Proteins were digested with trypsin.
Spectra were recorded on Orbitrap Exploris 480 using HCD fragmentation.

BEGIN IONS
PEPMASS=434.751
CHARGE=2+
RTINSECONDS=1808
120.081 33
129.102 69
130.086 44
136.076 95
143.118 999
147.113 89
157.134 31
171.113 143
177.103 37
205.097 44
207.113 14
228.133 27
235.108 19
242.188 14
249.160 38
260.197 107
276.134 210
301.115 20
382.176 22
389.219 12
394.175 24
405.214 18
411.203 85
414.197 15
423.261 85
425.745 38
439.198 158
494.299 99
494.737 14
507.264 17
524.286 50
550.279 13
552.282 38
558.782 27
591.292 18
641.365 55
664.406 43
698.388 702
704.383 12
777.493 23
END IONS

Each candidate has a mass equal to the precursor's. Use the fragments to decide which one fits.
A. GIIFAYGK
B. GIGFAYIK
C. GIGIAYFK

Choice B, GIGFAYIK. The counts of b and y ions that match are 3 for A, 8 for B and 5 for C.

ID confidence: secure, 99%
Peak annotations:
- y_1, 147.11
- y_2, 260.20
- y_3, 423.26
- y_4, 494.30
- y_5, 641.37
- y_6, 698.39
- b_2, 171.11
- b_3, 228.13
- y_1-H2O, 129.10
- y_1-NH3, 130.09
- y_2-H2O, 242.19
- b_6-H2O, 591.29
- b_7-H2O, 704.38
- a_2, 143.12
- p-H2O(2+), 425.75
- GF-CO internal, 177.10
- GF internal, 205.10
- AY-CO internal, 207.11
- AY internal, 235.11
- GFA internal, 276.13
- FAY internal, 382.18
- IGFA internal, 389.22
- GFAY internal, 439.20
- F immonium, 120.08
- Y immonium, 136.08